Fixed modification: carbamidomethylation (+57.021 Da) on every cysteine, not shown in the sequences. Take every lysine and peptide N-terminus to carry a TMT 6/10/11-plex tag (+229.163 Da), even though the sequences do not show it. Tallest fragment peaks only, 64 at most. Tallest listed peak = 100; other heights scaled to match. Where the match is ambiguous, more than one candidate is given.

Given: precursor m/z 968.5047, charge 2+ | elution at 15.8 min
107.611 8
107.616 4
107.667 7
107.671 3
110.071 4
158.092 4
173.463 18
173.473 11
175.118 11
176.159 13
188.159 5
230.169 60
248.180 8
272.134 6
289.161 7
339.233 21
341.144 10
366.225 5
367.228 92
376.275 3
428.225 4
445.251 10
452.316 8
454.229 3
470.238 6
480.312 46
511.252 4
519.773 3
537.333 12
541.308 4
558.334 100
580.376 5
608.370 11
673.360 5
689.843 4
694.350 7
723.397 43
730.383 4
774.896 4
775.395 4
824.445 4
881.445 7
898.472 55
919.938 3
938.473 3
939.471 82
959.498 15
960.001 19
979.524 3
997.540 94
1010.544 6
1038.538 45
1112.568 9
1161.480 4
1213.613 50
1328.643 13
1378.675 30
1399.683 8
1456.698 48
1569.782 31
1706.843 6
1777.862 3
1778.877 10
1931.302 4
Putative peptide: HIGADTDVPAGDIGVGGR - secure, 99%
Share of listed intensity explained: 88%
Backbone bonds with an ion: 15 of 17
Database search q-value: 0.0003
Precursor neutral mass: 1934.995 Da
Explained peaks: immonium H at 110.071; y1-17 at 158.092; y1 at 175.118; tag ion at 230.169; y3-17 at 272.134; y3 at 289.161; a1 at 339.233; int. PAGD at 341.144; b1 at 367.228; y5-17 at 428.225; y5 at 445.251; a2 at 452.316; int. PAGDI at 454.229; b2 at 480.312; int. PAGDIG at 511.252; b3 at 537.333; y6-17 at 541.308; y6 at 558.334; a4 at 580.376; b4 at 608.370; y7 at 673.360; b12^2 at 689.843; b5 at 723.397; y8 at 730.383; b14^2 at 774.896; b14^2 13C at 775.395; b6 at 824.445; b17^2 at 881.445; y10 at 898.472; b7 at 939.471; p-18^2 at 959.498; p-17^2 at 960.001; y11-18 at 979.524; y11 at 997.540; a8 at 1010.544; b8 at 1038.538; y12 at 1112.568; y13 at 1213.613; y14 at 1328.643; b12 at 1378.675; y15 at 1399.683; y16 at 1456.698; y17 at 1569.782

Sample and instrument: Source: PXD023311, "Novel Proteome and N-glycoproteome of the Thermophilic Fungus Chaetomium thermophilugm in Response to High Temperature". The sample comes from Thermochaetoides thermophila. Conditions of this sample: strain: CGMCC 3.17990; material: mycelium; medium: CCM medium; time: 3 days growth; temperature: 30, 50 and 55 °C mixed in one TMT set; fraction: 7. Proteolysis was carried out with trypsin. Fragment spectra were generated by HCD and measured on Q Exactive Plus.